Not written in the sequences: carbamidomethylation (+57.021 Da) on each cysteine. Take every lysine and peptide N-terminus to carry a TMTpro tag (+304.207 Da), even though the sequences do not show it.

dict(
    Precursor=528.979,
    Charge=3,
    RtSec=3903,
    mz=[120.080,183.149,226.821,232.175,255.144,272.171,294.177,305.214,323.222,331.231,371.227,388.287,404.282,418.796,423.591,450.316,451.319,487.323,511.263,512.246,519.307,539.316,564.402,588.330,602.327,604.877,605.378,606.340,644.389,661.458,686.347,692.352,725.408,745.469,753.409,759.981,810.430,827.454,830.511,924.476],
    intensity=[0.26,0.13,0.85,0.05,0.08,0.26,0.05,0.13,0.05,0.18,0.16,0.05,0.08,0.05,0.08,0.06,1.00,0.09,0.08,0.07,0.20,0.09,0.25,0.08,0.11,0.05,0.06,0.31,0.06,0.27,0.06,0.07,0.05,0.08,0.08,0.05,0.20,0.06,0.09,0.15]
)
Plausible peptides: {"VDSFGNPIK": "99%"}
PTMs: only the fixed ones | Elemental formula: C60[13C]14H119N13[15N]4O20 | Calculated mass: 1583.9168 Da | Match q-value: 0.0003 | Order not shown by the fragments: none
Assigned peaks: y1 451.319 | y2 564.402 | y3 661.458 | y3^2 331.231 | b1 404.282 | b2 519.307 | b3 606.340 | b4 753.409 | b5 810.430 | b6 924.476 | b3-H2O 588.330 | immonium F 120.080 | intact tag 305.214

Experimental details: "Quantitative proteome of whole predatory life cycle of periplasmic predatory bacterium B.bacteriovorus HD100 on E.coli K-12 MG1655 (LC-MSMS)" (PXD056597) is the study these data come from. Taxonomy: Bdellovibrio bacteriovorus HD100. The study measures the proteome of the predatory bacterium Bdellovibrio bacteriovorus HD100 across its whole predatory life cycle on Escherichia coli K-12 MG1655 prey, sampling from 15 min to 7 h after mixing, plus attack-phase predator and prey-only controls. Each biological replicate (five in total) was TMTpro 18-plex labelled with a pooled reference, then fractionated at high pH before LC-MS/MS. Conditions of this sample: strain: HD100 and K-12 MG1655; material: cell pellet; genotype: wild type; medium: Ca/HEPES buffer. Cleavage enzyme: trypsin. The instrument used was Orbitrap Fusion Lumos.